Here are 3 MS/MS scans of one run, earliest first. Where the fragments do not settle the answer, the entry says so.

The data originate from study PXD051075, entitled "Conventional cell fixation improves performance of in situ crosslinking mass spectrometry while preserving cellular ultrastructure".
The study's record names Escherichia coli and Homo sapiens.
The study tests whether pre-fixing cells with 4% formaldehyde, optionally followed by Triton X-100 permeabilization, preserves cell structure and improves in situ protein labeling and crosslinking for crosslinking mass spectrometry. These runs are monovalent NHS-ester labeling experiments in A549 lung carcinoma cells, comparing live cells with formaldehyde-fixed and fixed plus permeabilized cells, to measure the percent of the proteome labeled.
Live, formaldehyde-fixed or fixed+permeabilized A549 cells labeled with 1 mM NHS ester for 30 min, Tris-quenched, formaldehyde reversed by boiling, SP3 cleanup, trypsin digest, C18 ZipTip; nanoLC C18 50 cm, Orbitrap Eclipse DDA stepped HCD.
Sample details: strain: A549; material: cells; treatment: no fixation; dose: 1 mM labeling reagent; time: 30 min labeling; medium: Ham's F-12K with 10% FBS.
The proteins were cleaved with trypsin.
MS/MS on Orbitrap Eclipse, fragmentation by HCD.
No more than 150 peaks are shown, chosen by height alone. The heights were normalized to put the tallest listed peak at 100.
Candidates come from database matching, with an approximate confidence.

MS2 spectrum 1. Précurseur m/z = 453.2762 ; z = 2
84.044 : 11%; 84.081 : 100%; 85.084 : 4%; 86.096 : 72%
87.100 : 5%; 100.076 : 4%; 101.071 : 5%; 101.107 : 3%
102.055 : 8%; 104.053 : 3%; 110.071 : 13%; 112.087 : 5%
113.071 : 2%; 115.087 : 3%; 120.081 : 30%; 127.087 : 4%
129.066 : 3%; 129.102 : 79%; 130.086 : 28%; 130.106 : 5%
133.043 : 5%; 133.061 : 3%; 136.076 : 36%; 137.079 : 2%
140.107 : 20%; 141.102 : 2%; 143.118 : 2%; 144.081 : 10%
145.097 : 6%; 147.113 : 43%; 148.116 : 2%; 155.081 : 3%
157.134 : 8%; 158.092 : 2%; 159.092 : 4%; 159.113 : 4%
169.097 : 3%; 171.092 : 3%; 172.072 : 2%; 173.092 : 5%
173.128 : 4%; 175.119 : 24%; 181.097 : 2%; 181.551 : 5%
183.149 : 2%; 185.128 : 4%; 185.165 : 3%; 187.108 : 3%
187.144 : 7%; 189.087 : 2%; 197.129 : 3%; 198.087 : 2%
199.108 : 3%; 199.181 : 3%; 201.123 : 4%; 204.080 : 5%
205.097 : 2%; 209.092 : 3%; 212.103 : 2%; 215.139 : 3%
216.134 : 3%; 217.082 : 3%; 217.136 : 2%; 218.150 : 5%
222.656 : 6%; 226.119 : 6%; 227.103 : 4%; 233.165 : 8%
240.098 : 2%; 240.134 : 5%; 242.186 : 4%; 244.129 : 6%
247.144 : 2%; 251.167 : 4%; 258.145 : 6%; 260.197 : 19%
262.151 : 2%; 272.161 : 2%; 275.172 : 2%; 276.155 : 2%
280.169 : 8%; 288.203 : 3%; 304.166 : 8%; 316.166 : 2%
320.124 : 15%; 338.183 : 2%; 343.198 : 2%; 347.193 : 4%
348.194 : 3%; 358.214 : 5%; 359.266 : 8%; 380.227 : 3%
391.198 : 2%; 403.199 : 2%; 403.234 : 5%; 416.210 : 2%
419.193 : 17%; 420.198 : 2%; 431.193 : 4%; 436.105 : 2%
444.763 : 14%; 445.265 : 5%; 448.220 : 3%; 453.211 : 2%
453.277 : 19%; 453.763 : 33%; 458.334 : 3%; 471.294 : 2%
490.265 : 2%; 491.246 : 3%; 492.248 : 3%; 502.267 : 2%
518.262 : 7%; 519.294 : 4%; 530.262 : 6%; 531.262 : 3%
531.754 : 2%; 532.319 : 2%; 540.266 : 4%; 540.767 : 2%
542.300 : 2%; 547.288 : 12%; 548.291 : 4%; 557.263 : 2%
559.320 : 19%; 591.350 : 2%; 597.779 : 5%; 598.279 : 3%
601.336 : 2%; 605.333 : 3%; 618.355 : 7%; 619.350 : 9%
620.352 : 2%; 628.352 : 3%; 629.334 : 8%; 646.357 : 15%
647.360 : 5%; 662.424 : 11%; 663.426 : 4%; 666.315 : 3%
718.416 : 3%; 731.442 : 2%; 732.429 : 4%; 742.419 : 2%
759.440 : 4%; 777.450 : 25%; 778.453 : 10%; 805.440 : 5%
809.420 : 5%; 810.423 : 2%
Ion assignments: none
Interpretation: no confident match

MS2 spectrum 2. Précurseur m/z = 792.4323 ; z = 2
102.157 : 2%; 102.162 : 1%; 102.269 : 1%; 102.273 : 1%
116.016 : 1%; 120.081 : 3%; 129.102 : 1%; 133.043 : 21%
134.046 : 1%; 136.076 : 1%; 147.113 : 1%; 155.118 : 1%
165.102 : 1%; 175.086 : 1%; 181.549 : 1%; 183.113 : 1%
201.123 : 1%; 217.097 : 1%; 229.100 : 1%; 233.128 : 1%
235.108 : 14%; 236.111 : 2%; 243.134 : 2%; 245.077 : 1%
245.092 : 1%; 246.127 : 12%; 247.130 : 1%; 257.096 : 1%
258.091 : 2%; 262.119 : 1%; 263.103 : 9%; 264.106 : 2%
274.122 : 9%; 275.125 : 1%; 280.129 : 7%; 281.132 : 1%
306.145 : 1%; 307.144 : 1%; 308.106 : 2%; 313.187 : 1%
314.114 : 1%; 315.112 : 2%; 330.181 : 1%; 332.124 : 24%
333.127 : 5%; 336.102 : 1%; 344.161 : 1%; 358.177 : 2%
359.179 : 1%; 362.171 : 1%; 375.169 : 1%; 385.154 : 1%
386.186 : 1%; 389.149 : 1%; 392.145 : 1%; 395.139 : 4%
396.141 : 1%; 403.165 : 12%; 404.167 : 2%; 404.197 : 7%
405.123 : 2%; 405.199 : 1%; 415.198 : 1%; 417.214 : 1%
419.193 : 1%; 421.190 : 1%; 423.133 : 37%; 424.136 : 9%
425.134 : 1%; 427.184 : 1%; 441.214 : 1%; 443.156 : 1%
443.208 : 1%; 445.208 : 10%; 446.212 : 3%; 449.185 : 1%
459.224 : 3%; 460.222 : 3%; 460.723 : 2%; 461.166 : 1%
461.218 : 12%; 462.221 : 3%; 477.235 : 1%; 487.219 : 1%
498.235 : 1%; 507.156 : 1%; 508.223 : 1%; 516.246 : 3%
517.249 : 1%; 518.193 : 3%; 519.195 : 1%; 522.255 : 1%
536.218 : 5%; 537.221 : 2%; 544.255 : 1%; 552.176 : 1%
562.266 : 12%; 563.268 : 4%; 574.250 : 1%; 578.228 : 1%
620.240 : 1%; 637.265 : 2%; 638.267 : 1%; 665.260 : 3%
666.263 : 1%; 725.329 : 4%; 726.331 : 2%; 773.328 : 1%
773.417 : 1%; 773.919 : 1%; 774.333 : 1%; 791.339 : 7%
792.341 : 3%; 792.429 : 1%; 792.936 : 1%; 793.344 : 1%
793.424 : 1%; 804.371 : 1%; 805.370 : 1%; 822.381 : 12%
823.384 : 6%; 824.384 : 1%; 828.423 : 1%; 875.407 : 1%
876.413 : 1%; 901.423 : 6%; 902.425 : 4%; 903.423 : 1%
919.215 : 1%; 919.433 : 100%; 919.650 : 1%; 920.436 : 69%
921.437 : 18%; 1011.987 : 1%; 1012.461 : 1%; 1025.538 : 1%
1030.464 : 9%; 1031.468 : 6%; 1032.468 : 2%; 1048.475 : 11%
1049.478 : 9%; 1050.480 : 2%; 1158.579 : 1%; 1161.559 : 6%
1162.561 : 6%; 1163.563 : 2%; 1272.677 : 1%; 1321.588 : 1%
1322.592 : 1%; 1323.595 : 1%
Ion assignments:
  1025.538 y7
  313.187 b3 +LAQ
  792.429 parent 2+
  120.081 imm(F)
  792.936 parent 2+ isotope
Interpretation: LAQFVEHWKELK(prop) (doubtful) or LAQFVEHWK(prop)ELK (doubtful)

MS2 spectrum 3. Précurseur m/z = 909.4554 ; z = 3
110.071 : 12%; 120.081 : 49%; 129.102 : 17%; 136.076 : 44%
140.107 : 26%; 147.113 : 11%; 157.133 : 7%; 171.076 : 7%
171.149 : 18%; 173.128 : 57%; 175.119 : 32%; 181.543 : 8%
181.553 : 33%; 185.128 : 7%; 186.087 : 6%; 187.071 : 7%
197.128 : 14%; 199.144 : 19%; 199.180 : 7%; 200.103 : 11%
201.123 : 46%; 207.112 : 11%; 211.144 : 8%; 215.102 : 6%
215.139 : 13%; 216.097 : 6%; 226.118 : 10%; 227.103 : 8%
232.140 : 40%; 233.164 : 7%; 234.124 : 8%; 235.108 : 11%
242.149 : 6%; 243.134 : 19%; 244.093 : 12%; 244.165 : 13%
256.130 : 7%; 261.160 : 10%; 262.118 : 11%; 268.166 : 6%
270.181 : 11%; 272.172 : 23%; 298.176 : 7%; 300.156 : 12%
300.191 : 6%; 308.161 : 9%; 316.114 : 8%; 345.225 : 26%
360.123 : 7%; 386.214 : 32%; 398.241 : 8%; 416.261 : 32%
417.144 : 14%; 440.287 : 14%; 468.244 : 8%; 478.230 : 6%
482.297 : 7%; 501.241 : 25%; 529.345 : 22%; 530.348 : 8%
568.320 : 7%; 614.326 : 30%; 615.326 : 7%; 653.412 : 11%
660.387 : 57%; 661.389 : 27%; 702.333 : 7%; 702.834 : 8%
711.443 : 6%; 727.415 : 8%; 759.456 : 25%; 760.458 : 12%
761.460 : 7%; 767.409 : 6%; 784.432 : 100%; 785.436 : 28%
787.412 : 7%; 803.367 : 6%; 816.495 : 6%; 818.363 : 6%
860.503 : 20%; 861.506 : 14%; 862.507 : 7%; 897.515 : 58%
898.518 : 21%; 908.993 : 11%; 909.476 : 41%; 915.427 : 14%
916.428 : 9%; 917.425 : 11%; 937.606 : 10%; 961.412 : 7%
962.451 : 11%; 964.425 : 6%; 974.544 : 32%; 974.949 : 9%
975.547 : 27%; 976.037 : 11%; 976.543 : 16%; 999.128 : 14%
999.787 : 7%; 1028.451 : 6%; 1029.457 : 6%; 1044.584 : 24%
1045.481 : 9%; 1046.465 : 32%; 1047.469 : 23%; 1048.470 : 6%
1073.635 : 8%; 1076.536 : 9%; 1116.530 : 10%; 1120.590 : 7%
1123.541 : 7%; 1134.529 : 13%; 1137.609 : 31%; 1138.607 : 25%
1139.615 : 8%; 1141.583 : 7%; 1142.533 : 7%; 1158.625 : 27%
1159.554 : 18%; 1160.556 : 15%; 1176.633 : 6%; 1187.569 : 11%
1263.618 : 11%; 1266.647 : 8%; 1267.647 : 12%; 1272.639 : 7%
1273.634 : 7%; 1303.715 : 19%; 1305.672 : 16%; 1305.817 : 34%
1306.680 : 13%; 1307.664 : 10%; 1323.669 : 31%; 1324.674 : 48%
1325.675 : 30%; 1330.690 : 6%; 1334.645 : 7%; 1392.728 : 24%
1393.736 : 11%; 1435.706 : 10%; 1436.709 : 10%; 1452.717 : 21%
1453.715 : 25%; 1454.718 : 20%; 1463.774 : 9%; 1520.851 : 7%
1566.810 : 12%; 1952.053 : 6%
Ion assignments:
  175.119 y1 +R
  272.172 y2 +P
  386.214 y3 +N
  501.241 y4 +D
  614.326 y5 +L
  727.415 y6 +L
  784.432 y7 +G
  897.515 y8 +L
  1044.584 y9 +F
  1158.625 y10 +N
  1392.728 y12 +SF
  1463.774 y13 +A
  201.123 b2 +TV
  300.191 b3 +V
  1116.530 b10
  1334.645 b12 +FA
  915.427 b16 2+
  767.409 y7-NH3
  702.333 b13-H2O 2+
  702.834 b13-NH3 2+
  173.128 a2
  120.081 imm(F)
  615.326 y5 isotope
  785.436 y7 isotope
  898.518 y8 isotope
  1393.736 y12 isotope
Interpretation: TVVN(deam)GKEC(cam)INFASFNFLGLLDNPR (leaning) or TVVNGKEC(cam)IN(deam)FASFNFLGLLDNPR (doubtful)